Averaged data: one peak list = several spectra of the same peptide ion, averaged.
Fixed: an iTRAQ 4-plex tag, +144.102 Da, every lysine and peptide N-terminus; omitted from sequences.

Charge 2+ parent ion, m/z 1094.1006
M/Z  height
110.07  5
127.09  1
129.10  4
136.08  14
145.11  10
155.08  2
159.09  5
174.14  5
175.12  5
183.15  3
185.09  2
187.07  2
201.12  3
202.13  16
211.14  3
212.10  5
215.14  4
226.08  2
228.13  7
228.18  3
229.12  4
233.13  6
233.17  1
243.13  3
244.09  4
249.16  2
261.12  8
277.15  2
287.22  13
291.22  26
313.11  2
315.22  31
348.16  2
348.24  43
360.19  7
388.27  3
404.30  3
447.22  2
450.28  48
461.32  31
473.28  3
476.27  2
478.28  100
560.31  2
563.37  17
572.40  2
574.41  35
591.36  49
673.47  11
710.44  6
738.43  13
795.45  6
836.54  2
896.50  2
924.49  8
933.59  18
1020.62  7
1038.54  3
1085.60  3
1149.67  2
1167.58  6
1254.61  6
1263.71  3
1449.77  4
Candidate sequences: {"GLYIFGENESPYVLLGK": "99%"}
Modified residues: only the fixed ones
Formula: C98[13C]6H159N21[15N]2O28
Monoisotopic mass: 2186.1867 Da
Matched intensity: 89%
Bond coverage: 16 of 16
Labelled peaks:
immonium Y 136.08
whole tag 145.11
a1 174.14
internal SP 185.09
internal GE 187.07
b1 202.13
internal EN-H2O 226.08
internal PY-CO 233.13
internal EN 244.09
internal LY-CO 249.16
internal PY 261.12
internal LY 277.15
a2 287.22
y1 291.22
b2 315.22
internal SPY 348.16
y2 348.24
internal PYV 360.19
internal IFGE 447.22
a3 450.28
y3 461.32
internal PYVL 473.28
b3 478.28
a4 563.37
y4 574.41
b4 591.36
y5 673.47
a5 710.44
b5 738.43
b6 795.45
y6 836.54
a7 896.50
b7 924.49
y7 933.59
y8 1020.62
b8 1038.54
prec-NH3²⁺ 1085.60
y9 1149.67
b9 1167.58
b10 1254.61
y10 1263.71
y12 1449.77

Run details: The sample was prepared from Plasmodium falciparum. Ions fragmented via HCD.